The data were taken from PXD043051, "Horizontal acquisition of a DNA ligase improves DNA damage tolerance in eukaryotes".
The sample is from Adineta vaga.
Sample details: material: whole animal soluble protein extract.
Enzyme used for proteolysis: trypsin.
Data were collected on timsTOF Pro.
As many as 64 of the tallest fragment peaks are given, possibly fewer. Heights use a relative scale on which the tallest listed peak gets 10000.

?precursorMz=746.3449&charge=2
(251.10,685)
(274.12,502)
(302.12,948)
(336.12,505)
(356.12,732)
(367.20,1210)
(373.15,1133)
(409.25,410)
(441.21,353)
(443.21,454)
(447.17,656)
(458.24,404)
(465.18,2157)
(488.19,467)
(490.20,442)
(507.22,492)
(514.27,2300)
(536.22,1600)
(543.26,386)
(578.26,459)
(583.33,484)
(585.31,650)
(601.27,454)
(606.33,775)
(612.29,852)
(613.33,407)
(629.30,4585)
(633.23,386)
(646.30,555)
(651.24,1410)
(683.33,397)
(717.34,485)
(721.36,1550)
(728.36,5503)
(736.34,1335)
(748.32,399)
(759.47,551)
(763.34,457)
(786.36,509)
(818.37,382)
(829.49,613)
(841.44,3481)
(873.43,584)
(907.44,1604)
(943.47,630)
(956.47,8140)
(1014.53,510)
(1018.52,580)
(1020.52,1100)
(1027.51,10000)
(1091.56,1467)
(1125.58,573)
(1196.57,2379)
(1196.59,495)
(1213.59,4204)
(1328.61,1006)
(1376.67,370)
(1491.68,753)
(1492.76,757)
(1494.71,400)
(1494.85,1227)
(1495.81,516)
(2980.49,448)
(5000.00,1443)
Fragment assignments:
ion	m/z
y3 +GYK	367.20
y4 +F	514.27
y5 +D	629.30
y6 +V	728.36
y7 +L	841.44
y8 +D	956.47
y9 +A	1027.51
y10 +W	1213.59
y11 +D	1328.61
b3 +YDW	465.18
b4 +A	536.22
b5 +D	651.24
y10-NH3	1196.57
b3-H2O	447.17
b5-H2O	633.23
a2	251.10
precursor	1491.68
int DWA	373.15
ID: YDWADLVDFGYK, probability 99%
Modified residues: none
Theoretical neutral mass: 1490.6718 Da
Precursor mass error: +2.3 ppm
Cleavages seen: 9 of 11
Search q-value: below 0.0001